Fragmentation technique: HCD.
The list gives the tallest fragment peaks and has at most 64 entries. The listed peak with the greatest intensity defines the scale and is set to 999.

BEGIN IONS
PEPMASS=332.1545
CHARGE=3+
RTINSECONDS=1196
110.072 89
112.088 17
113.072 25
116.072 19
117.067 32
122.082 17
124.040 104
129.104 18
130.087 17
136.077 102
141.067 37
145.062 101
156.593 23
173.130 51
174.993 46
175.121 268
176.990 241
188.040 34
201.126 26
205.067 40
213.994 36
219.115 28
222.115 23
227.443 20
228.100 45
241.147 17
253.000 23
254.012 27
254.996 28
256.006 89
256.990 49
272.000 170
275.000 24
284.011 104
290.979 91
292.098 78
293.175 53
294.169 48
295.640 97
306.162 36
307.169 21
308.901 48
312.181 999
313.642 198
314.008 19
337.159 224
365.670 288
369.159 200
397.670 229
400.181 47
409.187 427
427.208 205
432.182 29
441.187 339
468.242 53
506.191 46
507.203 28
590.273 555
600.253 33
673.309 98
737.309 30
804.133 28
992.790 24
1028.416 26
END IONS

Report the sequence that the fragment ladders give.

The precursor m/z of 332.1545 at charge 3+ translates to a neutral mass of 993.442 Da.

We read the y series from the C-terminus, starting from water plus a proton (19.018):
y1 175.121: +156.103 = R
y2 312.181: +137.060 = H
y3 427.208: +115.027 = D
y4 590.273: +163.065 = Y
y5 737.309: +147.036 = M(+15.99)
Remainder from the last y ion to MH+: 257.14 = perhaps E + K, or R + T (order unknown)

These steps get as far as [257.14 Da]M(+15.99)YDHR, leaving the gaps open.

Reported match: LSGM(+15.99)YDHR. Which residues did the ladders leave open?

257.14: LSG, 257.138 by calculation
Peptide mass: 993.434 Da (calculated).

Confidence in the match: very strong
Identified fragments:
175.12 y1 +R
312.18 y2 +H
156.59 y2²⁺
427.21 y3 +D
590.27 y4 +Y
295.64 y4²⁺
737.31 y5 +M(+15.99)
369.16 y5²⁺
397.67 y6²⁺ +G
441.19 y7²⁺ +S
201.13 b2 +LS
294.17 y2-H2O
673.31 y5-CH4SO
337.16 y5-CH4SO²⁺
365.67 y6-CH4SO²⁺
409.19 y7-CH4SO²⁺
432.18 y7-H2O²⁺
173.13 a2
117.07 internal SG-CO
145.06 internal SG
205.07 internal GM(+15.99)
292.10 internal SGM(+15.99)
110.07 imm. H
112.09 imm. R-NH3
136.08 imm. Y